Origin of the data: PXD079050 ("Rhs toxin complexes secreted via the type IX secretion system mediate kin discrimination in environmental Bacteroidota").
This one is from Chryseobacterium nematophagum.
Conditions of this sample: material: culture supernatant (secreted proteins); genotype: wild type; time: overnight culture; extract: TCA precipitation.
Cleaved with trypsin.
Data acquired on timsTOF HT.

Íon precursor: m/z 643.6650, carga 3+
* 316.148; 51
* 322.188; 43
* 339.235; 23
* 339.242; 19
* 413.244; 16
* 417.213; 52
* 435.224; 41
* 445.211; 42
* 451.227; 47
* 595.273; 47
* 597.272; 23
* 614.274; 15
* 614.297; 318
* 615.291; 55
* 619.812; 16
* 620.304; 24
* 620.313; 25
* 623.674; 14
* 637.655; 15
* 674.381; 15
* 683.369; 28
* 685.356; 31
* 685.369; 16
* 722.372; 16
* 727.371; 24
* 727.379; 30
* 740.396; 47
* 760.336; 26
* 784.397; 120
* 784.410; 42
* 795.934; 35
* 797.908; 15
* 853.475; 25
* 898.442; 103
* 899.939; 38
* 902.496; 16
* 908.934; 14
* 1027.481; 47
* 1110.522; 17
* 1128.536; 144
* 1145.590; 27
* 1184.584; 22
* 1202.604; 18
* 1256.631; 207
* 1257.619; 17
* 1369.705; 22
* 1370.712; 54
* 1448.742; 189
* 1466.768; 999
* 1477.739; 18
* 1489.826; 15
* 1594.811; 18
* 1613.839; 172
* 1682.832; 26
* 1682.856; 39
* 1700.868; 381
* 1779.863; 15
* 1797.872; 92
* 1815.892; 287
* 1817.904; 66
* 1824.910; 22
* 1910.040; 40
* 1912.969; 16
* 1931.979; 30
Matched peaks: 322.188: y2 +FR, 451.227: y3 +E, 614.297: y4 +Y, 727.379: y5 +I, 784.397: y6 +G, 898.442: y7 +N, 1027.481: y8 +E, 1128.536: y9 +T, 1256.631: y10 +K, 1369.705: y11 +L, 685.356: y11 2+, 1466.768: y12 +P, 1613.839: y13 +F, 1700.868: y14 +S, 1815.892: y15 +D, 316.148: b3 +LDS, 902.496: b8, 1145.590: b10 +EN, 1202.604: b11 +G, 597.272: y4-NH3, 1110.522: y9-H2O, 619.812: y10-H2O 2+, 620.304: y10-NH3 2+, 1448.742: y12-H2O, 1682.856: y14-H2O, 1797.872: y15-H2O, 899.939: y15-NH3 2+, 445.211: b4-H2O, 784.410: b7-NH3, 1184.584: b11-H2O, 637.655: p-H2O 3+, 339.242: int. PLK, 683.369: int. PLKTEN, 620.313: y10-H2O 2+ M+1
First choice: LDSFPLKTENGIYEFR (near certain)
Modified residues: none
Calculated monoisotopic mass: 1927.9680 Da
Error: +2.7 ppm
Cleavages seen: 14 of 15
Protein match: T9SS C-terminal target domain-containing protein (D1632_01235, A0A3M7LGC4)
Residues: 905-920
Organism: Chryseobacterium nematophagum
Neutral mass: 1927.973 Da
Residues whose order the peaks leave open: F15-R16